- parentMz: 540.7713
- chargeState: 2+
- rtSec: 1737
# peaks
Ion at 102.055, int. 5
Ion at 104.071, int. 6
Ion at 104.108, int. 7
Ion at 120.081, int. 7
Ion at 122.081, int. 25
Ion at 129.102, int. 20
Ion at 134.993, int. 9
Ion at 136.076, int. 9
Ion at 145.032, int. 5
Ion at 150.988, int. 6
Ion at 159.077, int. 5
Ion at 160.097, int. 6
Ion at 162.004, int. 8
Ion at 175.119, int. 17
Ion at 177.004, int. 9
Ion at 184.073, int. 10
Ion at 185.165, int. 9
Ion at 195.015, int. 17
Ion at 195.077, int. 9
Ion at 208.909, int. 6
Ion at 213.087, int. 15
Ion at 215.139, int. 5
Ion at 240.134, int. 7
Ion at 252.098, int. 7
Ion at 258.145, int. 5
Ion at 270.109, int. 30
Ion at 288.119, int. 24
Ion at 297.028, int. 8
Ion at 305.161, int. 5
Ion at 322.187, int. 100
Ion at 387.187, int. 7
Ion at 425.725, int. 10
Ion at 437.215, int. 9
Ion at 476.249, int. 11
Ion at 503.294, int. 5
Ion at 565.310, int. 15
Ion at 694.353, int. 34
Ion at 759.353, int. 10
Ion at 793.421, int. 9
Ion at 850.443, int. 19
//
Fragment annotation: 175.119 = y1 +R, 322.187 = y2 +F, 437.215 = y3 +D, 565.310 = y4 +K, 694.353 = y5 +E, 793.421 = y6 +V, 850.443 = y7 +G, 425.725 = y7(2+), 476.249 = y8(2+) +T, 288.119 = b3 +(+42.01)-STG, 387.187 = b4 +V, 759.353 = b7 +EKD, 305.161 = y2-NH3, 213.087 = b2-H2O, 270.109 = b3-H2O, 102.055 = a1, 159.077 = TG internal, 240.134 = EK-H2O internal, 258.145 = EK internal, 120.081 = Imm-F
Match: (+42.01)-STGVEKDFR (prob. 0.99)
Formula: C46H73N13O17; Theoretical neutral mass: 1079.5247 Da; Precursor error: +3.1 ppm; Intensity explained: 65%; Bonds covered: 8 of 8

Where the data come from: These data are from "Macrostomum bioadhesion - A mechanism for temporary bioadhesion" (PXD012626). Source organism: Macrostomum lignano. The sample: strain: DV1. Enzymatic digestion was performed using trypsin. Recorded with HCD fragmentation (instrument: Q Exactive).